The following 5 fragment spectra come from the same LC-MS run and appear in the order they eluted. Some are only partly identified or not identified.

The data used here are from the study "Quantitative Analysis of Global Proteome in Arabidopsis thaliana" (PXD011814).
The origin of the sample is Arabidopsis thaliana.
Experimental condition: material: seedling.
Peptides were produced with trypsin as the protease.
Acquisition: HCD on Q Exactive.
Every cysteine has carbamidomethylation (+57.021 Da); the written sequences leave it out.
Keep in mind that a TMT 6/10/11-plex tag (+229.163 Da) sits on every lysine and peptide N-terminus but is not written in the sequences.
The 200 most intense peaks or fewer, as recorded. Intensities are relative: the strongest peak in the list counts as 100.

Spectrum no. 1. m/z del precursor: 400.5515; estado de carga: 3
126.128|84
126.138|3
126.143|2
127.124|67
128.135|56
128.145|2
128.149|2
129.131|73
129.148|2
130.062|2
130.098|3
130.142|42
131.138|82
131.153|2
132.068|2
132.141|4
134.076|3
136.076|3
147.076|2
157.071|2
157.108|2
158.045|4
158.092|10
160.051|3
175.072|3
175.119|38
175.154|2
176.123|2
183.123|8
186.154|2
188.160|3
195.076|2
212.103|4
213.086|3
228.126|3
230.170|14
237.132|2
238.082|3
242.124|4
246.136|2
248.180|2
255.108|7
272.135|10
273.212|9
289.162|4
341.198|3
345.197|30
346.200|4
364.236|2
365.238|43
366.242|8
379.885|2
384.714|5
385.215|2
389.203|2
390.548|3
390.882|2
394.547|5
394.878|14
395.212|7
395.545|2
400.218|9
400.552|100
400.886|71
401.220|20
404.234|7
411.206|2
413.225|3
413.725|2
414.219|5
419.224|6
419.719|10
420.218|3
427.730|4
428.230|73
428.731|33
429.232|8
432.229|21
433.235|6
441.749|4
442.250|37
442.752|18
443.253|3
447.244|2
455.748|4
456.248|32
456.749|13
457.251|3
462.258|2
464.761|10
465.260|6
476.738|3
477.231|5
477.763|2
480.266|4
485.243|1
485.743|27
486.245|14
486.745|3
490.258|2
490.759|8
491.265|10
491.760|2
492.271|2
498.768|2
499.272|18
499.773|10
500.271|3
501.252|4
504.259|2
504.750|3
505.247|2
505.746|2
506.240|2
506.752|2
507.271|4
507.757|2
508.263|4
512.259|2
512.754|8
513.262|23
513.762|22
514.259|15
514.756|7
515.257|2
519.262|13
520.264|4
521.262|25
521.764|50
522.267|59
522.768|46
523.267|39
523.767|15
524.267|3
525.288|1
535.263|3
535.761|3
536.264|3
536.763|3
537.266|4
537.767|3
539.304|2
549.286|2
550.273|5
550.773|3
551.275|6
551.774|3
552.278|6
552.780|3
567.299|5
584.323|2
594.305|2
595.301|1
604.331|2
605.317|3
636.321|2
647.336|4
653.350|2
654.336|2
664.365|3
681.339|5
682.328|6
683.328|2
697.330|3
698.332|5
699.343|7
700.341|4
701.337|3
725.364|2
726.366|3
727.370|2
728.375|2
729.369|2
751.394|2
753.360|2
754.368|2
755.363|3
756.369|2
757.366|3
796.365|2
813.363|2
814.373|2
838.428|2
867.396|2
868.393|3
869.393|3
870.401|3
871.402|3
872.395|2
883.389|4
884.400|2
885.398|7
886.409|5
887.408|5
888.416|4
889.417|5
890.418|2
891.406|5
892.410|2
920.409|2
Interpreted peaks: -
Interpretation: unknown

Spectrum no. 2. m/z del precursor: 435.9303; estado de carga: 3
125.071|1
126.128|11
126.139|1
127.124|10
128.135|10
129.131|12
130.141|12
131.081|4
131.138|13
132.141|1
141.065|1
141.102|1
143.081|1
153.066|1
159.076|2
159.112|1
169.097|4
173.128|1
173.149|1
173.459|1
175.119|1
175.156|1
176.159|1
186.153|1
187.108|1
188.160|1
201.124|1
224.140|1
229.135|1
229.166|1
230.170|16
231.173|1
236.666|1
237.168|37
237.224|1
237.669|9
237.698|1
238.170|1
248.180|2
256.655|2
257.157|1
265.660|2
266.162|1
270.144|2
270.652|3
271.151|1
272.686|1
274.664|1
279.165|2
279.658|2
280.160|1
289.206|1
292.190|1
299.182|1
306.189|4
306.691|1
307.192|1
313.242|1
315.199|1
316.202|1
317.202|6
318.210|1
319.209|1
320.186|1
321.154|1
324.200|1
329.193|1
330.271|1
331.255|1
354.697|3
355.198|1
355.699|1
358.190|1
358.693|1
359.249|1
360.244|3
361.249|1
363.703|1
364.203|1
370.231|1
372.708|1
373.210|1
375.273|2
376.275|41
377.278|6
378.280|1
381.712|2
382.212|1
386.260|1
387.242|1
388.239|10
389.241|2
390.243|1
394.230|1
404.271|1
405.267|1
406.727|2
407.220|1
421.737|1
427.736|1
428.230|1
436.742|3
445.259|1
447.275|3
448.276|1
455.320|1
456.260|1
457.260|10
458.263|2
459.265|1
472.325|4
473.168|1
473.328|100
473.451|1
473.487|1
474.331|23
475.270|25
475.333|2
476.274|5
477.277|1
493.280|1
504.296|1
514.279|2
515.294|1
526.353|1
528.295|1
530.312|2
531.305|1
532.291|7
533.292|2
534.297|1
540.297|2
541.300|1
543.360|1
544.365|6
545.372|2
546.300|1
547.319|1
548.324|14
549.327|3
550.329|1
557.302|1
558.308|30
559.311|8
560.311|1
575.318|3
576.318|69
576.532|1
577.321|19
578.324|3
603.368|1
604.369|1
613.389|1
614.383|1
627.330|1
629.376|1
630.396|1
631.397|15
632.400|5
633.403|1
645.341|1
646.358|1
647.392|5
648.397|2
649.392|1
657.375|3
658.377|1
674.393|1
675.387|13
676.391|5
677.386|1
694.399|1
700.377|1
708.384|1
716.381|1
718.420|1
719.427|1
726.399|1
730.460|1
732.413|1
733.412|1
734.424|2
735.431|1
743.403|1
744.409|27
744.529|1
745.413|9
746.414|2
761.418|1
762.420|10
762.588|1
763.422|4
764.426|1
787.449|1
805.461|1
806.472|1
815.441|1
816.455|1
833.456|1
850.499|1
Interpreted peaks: 126.128 is reporter | 127.124 is reporter | 128.135 is reporter | 129.131 is reporter | 130.141 is reporter | 131.138 is reporter | 132.141 is reporter isotope | 230.170 is cleaved tag | 231.173 is cleaved tag isotope | 272.686 is y(3)-H2O++ | 289.206 is a(1) | 317.202 is b(1) | 359.249 is y(1)-NH3 | 376.275 is y(1) | 377.278 is y(1) isotope | 378.280 is y(1) 2nd isotope | 530.312 is b(4) | 544.365 is y(3)-H2O | 545.372 is y(3)-H2O isotope | 629.376 is b(5) | 726.399 is b(6)-H2O | 744.409 is b(6) | 745.413 is b(6) isotope | 746.414 is b(6) 2nd isotope
Interpretation: SGGVVDVSK
Confidence: 60%

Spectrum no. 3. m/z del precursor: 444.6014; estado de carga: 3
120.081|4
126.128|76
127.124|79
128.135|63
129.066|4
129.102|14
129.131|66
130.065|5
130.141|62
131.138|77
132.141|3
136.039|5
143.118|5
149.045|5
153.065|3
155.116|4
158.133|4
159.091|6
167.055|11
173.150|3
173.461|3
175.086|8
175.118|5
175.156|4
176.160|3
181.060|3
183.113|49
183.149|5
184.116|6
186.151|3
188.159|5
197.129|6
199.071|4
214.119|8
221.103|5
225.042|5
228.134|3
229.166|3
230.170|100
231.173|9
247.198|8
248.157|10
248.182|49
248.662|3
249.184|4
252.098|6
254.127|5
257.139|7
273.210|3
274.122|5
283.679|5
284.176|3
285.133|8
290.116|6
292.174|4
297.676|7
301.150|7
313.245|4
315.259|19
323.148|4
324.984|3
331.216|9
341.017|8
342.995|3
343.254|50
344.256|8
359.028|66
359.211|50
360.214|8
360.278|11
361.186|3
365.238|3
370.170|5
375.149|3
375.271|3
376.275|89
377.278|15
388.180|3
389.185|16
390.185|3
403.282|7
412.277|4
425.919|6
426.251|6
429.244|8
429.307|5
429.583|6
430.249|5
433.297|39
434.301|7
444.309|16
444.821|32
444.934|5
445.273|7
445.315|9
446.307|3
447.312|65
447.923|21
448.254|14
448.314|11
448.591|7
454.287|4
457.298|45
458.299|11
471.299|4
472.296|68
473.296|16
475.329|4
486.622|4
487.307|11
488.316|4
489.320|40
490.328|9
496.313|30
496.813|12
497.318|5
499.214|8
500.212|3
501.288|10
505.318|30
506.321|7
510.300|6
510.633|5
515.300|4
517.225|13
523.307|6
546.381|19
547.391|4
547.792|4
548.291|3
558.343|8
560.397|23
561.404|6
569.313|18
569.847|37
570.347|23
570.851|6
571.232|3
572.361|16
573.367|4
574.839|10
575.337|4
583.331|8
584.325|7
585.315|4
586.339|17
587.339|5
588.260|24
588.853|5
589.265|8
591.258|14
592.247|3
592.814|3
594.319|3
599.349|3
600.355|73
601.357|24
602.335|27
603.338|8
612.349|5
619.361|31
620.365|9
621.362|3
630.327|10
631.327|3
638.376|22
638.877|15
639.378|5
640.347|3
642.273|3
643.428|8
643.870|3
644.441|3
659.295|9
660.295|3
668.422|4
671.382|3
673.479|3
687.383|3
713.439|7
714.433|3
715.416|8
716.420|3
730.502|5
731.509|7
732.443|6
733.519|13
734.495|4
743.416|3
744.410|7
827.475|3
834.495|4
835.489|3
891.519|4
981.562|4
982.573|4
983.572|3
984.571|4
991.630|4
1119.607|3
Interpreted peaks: 126.128 is reporter | 127.124 is reporter | 128.135 is reporter | 129.131 is reporter | 130.141 is reporter | 131.138 is reporter | 132.141 is reporter isotope | 230.170 is cleaved tag | 231.173 is cleaved tag isotope | 331.216 is a(1) | 359.211 is b(1) | 360.214 is b(1) isotope | 376.275 is y(1) | 377.278 is y(1) isotope | 454.287 is b(2)-H2O | 472.296 is b(2) | 473.296 is b(2) isotope | 487.307 is y(2)-H2O | 505.318 is y(2) | 506.321 is y(2) isotope | 572.361 is a(3) | 573.367 is a(3) isotope | 583.331 is b(3)-NH3 | 600.355 is b(3) | 601.357 is b(3) isotope | 602.335 is y(3)-NH3 | 603.338 is y(3)-NH3 isotope | 619.361 is y(3) | 620.365 is y(3) isotope | 621.362 is y(3) 2nd isotope | 713.439 is b(4) | 714.433 is y(4)-H2O | 715.416 is y(4)-NH3 | 716.420 is y(4)-NH3 isotope | 732.443 is y(4) | 827.475 is b(5)
Interpretation: ELQLNEK
Confidence: 90%

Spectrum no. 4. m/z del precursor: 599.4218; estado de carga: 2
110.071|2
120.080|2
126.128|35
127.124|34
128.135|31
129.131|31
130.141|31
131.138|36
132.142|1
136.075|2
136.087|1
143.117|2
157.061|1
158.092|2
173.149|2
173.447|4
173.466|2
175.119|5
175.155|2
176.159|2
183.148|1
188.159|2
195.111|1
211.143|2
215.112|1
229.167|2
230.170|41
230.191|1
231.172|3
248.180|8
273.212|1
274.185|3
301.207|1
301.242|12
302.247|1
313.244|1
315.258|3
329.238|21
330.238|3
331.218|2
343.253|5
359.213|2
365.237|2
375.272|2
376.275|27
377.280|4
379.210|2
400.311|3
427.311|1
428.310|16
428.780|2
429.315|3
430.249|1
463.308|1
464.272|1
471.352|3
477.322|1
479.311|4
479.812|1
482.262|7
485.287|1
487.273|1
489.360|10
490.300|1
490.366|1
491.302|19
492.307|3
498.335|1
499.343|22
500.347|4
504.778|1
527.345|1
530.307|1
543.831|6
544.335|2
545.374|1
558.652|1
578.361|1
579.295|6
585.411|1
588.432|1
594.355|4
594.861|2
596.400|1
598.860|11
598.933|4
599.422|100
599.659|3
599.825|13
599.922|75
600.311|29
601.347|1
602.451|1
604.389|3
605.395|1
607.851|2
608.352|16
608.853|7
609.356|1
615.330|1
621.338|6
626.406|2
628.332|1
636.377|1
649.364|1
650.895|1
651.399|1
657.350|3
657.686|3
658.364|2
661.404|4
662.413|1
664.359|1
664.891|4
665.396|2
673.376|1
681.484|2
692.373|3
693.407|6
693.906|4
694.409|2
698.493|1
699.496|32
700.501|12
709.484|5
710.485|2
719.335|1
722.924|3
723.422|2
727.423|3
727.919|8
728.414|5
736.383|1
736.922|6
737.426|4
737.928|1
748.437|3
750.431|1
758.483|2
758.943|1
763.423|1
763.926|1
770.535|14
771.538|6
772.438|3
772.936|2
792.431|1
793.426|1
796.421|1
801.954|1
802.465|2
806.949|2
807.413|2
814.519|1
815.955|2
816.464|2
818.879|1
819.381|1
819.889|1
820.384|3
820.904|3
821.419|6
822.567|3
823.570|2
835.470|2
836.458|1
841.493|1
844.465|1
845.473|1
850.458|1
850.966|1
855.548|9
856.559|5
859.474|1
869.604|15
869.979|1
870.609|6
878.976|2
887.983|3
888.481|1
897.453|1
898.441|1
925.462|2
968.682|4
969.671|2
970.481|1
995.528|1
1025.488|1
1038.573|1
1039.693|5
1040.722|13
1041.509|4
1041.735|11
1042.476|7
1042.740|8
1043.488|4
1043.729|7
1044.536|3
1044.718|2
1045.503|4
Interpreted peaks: 126.128 is reporter | 127.124 is reporter | 128.135 is reporter | 129.131 is reporter | 130.141 is reporter | 131.138 is reporter | 132.142 is reporter isotope | 230.170 is cleaved tag | 231.172 is cleaved tag isotope | 301.242 is a(1) | 302.247 is a(1) isotope | 329.238 is b(1) | 376.275 is y(1) | 377.280 is y(1) isotope | 400.311 is a(2) | 428.310 is b(2) | 429.315 is b(2) isotope | 471.352 is a(3) | 489.360 is y(2) | 490.366 is y(2) isotope | 499.343 is b(3) | 500.347 is b(3) isotope | 585.411 is y(3)-NH3 | 596.400 is b(4) | 599.422 is precursor++ | 599.922 is precursor++ isotope | 602.451 is y(3) | 681.484 is y(4)-H2O | 699.496 is y(4) | 700.501 is y(4) isotope | 709.484 is b(5) | 710.485 is b(5) isotope | 770.535 is y(5) | 771.538 is y(5) isotope | 822.567 is b(6) | 823.570 is b(6) isotope | 869.604 is y(6) | 870.609 is y(6) isotope
Interpretation: VVAPIIK
Confidence: 65%

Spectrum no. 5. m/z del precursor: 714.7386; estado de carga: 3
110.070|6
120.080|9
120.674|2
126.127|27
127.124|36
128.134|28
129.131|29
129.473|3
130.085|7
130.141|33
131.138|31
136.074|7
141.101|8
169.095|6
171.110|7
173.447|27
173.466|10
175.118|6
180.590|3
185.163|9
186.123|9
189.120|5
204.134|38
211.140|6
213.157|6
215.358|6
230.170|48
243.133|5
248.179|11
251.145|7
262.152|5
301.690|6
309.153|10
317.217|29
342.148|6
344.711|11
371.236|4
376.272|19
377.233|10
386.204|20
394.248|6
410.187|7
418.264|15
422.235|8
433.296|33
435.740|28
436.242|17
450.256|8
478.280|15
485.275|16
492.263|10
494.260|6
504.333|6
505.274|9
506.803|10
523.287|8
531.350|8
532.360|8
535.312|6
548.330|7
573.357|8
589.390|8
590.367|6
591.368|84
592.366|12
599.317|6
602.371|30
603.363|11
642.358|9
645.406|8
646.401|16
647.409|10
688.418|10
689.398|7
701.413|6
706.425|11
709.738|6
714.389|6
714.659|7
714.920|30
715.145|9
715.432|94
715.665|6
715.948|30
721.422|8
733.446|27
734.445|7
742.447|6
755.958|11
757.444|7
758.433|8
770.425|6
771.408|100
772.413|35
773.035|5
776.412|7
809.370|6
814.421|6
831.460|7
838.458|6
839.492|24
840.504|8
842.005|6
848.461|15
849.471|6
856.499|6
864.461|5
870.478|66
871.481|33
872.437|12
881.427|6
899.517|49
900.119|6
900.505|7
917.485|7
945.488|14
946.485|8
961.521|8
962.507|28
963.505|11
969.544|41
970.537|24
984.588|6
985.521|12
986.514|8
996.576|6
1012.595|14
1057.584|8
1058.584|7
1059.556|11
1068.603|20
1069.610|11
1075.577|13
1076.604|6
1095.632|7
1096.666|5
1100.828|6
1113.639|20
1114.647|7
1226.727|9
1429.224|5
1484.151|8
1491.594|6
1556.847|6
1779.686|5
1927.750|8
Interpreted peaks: -
Interpretation: no peptide assigned